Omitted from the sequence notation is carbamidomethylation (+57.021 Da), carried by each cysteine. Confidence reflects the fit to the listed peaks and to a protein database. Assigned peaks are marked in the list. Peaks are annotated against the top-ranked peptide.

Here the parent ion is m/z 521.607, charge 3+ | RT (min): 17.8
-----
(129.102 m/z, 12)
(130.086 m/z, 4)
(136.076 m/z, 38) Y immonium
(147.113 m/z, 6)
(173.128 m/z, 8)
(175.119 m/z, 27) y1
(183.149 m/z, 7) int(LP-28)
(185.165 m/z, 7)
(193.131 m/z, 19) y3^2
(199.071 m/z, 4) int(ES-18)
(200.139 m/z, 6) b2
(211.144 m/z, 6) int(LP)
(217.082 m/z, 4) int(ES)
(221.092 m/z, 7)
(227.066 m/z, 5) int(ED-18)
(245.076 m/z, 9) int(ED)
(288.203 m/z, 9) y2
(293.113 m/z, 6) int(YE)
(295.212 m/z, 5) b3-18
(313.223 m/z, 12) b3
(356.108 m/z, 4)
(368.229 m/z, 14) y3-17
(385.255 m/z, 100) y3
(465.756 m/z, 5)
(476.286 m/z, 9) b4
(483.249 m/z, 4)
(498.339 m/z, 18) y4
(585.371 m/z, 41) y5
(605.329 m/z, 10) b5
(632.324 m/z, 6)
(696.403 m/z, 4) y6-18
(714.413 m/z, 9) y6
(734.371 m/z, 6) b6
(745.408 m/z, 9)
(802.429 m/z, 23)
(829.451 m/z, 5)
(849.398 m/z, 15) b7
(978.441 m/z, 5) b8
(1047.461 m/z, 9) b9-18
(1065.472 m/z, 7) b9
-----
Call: KAIYEEDESLPIR (very strong, 99%)
Mods: none; Elemental formula: C69H111N17O24; Monoisotopic mass: 1561.7988 Da; Cleavages seen: 11 of 12; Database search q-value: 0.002; Source protein: Hydrogenase, Fe-only (Cthe_0342, A3DCA1); Location: 529-541; Observed mass: 1561.799 Da; Termini: one end was not made by the enzyme; Order not shown by the fragments: K1-A2

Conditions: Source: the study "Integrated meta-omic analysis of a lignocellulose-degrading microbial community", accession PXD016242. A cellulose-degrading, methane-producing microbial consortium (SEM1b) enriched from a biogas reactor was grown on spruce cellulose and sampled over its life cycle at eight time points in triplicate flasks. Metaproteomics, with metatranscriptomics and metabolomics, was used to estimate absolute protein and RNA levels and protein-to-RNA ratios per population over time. Sample conditions: organism: SEM1b microbial consortium (Ruminiclostridium thermocellum, Coprothermobacter proteolyticus, Methanothermobacter thermautotrophicus and others); material: cells from culture; medium: spruce cellulose medium; time: 13 h. The digest was prepared with trypsin. For these measurements the instrument was Q Exactive and fragmentation was done by HCD.